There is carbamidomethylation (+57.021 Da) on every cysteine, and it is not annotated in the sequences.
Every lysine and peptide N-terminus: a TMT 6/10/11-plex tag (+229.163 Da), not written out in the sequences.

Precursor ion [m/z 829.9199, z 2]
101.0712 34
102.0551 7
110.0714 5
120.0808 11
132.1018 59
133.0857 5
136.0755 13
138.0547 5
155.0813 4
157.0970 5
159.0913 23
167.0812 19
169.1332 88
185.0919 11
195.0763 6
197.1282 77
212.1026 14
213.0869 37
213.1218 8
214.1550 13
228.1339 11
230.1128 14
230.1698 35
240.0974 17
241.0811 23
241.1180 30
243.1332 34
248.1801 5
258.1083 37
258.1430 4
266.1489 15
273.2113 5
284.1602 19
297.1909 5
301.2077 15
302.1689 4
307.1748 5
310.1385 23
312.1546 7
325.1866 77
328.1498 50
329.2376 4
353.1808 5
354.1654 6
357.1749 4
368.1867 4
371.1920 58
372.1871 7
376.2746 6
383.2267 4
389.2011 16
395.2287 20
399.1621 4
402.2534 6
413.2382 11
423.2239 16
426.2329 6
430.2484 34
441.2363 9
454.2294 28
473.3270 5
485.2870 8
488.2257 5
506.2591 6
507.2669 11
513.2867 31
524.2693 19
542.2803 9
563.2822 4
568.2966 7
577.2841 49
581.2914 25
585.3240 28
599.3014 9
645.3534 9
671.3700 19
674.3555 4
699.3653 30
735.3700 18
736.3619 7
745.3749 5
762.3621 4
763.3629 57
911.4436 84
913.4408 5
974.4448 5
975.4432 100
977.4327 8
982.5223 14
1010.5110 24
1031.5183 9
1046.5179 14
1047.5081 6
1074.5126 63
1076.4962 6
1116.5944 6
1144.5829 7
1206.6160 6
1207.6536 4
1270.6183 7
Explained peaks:
| m/z | ion |
|---|---|
| 132.1018 | y1 +L |
| 389.2011 | y3 +QE |
| 585.3240 | y5 +PV |
| 301.2077 | b1 +A |
| 430.2484 | b2 +E |
| 577.2841 | b3 +M(ox) |
| 763.3629 | b4 +W |
| 975.4432 | b6 +PD |
| 1074.5126 | b7 +V |
| 243.1332 | y2-H2O |
| 371.1920 | y3-H2O |
| 568.2966 | y5-NH3 |
| 513.2867 | b3-CH4SO |
| 699.3653 | b4-CH4SO |
| 911.4436 | b6-CH4SO |
| 1010.5110 | b7-CH4SO |
| 273.2113 | a1 |
| 402.2534 | a2 |
| 735.3700 | a4 |
| 1046.5179 | a7 |
| 312.1546 | int(PDV) |
| 325.1866 | int(PVQ) |
| 357.1749 | int(VQE) |
| 454.2294 | int(PVQE) |
| 101.0712 | imm Q |
| 102.0551 | imm E |
| 159.0913 | imm W |
| 230.1698 | intact tag |
Ranking:
1. AEM(ox)WPDVPVQEL: 99%
Modified residues: oxidation on M3 | Molecular formula: C72[13C]4H116N15[15N]O23S | Precursor mass error: +1.7 ppm | Share of listed intensity explained: 51% | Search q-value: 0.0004 | Measured neutral mass: 1657.825 Da | Cleavage: one end was not made by the enzyme

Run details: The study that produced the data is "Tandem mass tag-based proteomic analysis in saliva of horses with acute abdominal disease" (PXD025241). The sample under study is from Equus caballus. Conditions of this sample: material: saliva; mixed conditions: acute abdominal disease and healthy horses with pooled internal standard. Cleaved with trypsin. Instrument used: Q Exactive Plus.